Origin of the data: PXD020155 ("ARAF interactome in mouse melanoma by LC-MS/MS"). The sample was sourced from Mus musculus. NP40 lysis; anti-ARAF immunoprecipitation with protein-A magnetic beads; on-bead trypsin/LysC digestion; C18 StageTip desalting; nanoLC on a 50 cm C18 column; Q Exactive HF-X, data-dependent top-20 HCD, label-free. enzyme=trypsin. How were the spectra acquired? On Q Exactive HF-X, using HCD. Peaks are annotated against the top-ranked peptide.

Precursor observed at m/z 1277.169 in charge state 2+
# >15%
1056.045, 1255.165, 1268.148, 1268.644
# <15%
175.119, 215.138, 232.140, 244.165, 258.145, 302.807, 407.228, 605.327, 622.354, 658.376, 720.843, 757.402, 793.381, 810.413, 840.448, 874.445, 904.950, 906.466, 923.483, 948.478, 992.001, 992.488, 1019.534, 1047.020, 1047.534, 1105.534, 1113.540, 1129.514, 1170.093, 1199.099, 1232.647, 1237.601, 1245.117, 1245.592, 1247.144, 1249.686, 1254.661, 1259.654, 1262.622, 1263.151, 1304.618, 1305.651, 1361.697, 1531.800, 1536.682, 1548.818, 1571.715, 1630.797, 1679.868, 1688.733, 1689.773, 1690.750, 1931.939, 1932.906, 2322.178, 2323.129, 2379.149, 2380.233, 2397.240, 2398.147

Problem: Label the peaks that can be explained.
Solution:
175.119: y1
232.140: y2
622.354: y5
810.413: y7
923.483: y8
1249.686: y11
1548.818: y14
1679.868: y15
840.448: y15(2+)
904.950: y16(2+)
948.478: y17(2+)
992.001: y18(2+)
1056.045: y19(2+)
1113.540: y20(2+)
1170.093: y21(2+)
215.138: b2
658.376: b6
874.445: b8
1304.618: b12
1630.797: b15
1931.939: b18
2322.178: b21
605.327: y5-17
793.381: y7-17
906.466: y8-17
1019.534: y9-17
1232.647: y11-17
1361.697: y12-17
1531.800: y14-17
1047.020: y19-18(2+)
1047.534: y19-17(2+)
1268.148: prec-18(2+)
1268.644: prec-17(2+)

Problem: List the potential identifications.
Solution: TIIDKSSEMGIENVILGMPHRGR [confident]

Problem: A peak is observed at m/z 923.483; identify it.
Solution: Peak m/z 923.483 -> y8: the last 8 residues (LGMPHRGR), charge 1+.

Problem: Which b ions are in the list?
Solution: b2, b6, b8, b12, b15, b18 and b21.